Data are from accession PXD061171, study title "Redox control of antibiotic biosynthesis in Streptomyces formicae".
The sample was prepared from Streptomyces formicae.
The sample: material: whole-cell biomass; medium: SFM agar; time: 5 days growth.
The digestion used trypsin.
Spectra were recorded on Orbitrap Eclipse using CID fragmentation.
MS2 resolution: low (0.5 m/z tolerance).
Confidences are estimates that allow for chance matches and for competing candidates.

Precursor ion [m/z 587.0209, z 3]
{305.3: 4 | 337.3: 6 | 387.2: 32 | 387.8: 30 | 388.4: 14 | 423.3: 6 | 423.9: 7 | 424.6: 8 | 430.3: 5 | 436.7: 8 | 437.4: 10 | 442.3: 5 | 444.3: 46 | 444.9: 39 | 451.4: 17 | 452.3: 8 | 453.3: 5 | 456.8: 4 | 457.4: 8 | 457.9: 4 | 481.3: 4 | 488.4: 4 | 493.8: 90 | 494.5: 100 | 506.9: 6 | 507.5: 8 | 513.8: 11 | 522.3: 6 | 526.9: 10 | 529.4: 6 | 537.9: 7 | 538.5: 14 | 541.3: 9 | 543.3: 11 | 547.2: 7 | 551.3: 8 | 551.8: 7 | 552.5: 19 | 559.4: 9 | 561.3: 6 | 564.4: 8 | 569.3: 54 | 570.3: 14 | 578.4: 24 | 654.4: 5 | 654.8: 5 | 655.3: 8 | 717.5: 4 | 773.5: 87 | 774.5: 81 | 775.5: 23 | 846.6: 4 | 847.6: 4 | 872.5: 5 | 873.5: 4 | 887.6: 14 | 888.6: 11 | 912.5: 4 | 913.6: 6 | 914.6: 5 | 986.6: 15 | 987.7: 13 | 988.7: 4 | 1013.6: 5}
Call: [TMTpro]-ELGIGIVPFSPLGR [high]
Mods: a TMTpro tag on the N-terminus; Chemical formula: C76[13C]7H136N18[15N]2O21; Monoisotopic mass: 1758.0364 Da; Mass error: +2.5 ppm; Share of listed intensity explained: 24%; Protein match: Aldo-keto reductase (KY5_1377, A0A291Q4G3); Protein's organism: Streptomyces formicae; Measured neutral mass: 1758.041 Da
Annotated peaks: y7^2+ 387.2 | y8^2+ 436.7 | y4 442.3 | b6^2+ 444.3 | b2 547.2 | y11^2+ 578.4 | b4 717.5 | y7 773.5 | y8 872.5 | b6 887.6 | b7 986.6